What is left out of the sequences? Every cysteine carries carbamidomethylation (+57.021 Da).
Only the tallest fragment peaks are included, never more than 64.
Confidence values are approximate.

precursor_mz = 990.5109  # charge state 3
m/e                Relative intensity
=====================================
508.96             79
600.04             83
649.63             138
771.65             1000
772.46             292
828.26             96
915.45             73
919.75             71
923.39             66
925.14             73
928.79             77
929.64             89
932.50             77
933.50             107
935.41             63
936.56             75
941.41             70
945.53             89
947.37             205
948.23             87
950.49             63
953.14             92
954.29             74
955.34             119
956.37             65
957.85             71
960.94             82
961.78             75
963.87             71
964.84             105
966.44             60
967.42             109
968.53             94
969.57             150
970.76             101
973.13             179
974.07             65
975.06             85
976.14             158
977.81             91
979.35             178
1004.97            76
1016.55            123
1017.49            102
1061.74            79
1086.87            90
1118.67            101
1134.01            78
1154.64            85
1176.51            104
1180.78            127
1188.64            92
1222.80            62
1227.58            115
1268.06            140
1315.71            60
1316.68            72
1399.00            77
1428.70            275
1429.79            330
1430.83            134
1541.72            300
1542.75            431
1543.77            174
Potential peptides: {"LRDADVQFLASVLPPDTDPAFFEHLR": 0.90}
Formula: C136H205N35O40 | Precursor error: +0.9 ppm | Bonds covered: 7 of 25 | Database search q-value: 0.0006 | Protein's organism: Homo sapiens
Fragment matches:
* 1016.55 = y8+
* 1541.72 = y13+
* 771.65 = y13++
* 828.26 = y14++
* 1086.87 = y19++
* 953.14 = y25+++
* 945.53 = b8+
* 1315.71 = b12+
* 977.81 = b18++
* 1061.74 = b20++
* 1188.64 = a11+
* 1428.70 = b13+ or y25++

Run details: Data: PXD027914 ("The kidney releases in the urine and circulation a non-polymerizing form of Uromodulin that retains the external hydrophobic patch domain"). The analysed material came from Homo sapiens. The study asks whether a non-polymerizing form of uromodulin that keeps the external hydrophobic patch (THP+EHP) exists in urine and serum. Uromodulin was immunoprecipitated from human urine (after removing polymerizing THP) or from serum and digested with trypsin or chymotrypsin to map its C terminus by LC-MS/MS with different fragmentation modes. The peptides come from proteins digested with trypsin. Note that fragmentation was by CID. MS2 resolution: low (0.5 m/z tolerance).